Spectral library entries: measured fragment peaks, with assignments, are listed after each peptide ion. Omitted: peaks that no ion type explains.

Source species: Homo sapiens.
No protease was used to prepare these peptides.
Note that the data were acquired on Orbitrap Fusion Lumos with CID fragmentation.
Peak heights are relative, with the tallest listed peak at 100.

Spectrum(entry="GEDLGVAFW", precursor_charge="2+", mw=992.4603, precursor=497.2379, ions={205.097: (7, "y1"), 352.165: (6, "y2"), 387.188: (2, "a4"), 415.182: (15, "b4"), 423.202: (87, "y3"), 472.203: (2, "b5"), 522.270: (4, "y4"), 553.262: (7, "b6-H2O"), 571.272: (100, "b6"), 579.292: (20, "y5"), 642.309: (6, "b7"), 789.377: (5, "b8")})
Conf.: secure, 99%